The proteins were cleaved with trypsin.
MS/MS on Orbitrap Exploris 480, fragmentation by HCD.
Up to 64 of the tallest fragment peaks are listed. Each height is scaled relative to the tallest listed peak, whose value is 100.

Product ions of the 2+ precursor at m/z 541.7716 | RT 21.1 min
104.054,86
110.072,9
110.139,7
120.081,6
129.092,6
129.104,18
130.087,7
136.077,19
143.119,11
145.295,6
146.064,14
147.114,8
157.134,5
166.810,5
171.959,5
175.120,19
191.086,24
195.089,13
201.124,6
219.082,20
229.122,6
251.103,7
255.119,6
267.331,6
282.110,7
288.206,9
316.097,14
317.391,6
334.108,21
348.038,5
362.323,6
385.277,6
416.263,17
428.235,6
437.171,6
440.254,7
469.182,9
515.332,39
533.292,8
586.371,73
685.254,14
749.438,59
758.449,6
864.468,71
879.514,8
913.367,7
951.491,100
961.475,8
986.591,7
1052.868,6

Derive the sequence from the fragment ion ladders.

Precursor neutral mass is 1081.529 Da (m/z 541.7716, charge state 2+).

From a start of water plus a proton (19.018), the y ions read from the C-terminal end:
y1 175.120: +156.102 = R
y2 288.206: +113.086 = L/I
y3 416.263: +128.057 = Q
y4 515.332: +99.069 = V
y5 586.371: +71.039 = A
y6 749.438: +163.067 = Y
y7 864.468: +115.030 = D
y8 951.491: +87.023 = S
Gap from the last y ion to MH+: 131.04 = M

From a start of one proton (1.007), the b ions read from the N-terminal end:
b2 219.082: +218.075 = a gap, perhaps A + M(+15.99), or M + S
b3 334.108: +115.026 = D

matched_peptide = MSDYAVQLR; calculated_mass = 1081.523 Da. Note that the steps do not separate L from I.

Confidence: 99%
Annotation:
104.054: imm(M)
136.077: imm(Y)
175.120: y1
191.086: a2
219.082: b2
288.206: y2
316.097: b3-18
334.108: b3
416.263: y3
437.171: SDYA internal
515.332: y4
586.371: y5
749.438: y6
864.468: y7
951.491: y8